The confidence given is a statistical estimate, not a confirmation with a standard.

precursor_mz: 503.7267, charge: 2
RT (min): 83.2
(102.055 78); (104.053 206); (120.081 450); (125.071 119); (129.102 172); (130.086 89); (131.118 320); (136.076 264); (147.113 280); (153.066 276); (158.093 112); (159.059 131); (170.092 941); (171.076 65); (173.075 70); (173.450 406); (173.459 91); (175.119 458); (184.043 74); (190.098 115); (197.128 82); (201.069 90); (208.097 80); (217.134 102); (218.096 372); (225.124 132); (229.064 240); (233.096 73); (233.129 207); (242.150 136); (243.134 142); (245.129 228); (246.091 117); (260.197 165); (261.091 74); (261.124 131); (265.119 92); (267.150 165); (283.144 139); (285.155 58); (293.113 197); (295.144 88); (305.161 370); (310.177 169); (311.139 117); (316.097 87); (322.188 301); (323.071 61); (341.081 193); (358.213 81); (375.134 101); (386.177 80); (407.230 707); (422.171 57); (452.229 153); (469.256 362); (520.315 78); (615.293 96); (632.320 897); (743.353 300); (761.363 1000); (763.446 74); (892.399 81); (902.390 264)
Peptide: NMEYFFR
Reliability: very high, 99%
Modified residues: none | Bond coverage: 6 of 6 | Protein match: Glucose-1-phosphate adenylyltransferase, GlgD subunit (glgD, D5RDM0) | Taxon: Fusobacterium nucleatum | Measured neutral mass: 1005.439 Da | Order not fixed by the main ion series: none
Peak annotations: 175.119 = y1 | 322.188 = y2 | 469.256 = y3 | 632.320 = y4 | 761.363 = y5 | 892.399 = y6 | 246.091 = b2 | 375.134 = b3 | 158.093 = y1-NH3 | 305.161 = y2-NH3 | 452.229 = y3-NH3 | 615.293 = y4-NH3 | 743.353 = y5-H2O | 229.064 = b2-NH3 | 218.096 = a2 | 233.096 = int. ME-CO | 261.091 = int. ME | 265.119 = int. EY-CO | 267.150 = int. FF-CO | 283.144 = int. YF-CO | 293.113 = int. EY | 295.144 = int. FF | 311.139 = int. YF | 102.055 = immonium E | 104.053 = immonium M | 120.081 = immonium F | 136.076 = immonium Y

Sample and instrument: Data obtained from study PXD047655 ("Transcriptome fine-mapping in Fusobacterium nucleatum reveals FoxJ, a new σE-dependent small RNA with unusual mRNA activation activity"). Species of origin: Fusobacterium nucleatum subsp. nucleatum ATCC 23726. Recorded for this sample: strain: ATCC 23726; material: cells; genome: NZ_CP028109.1. Proteolytic enzyme: trypsin. Acquisition: HCD on Orbitrap Fusion.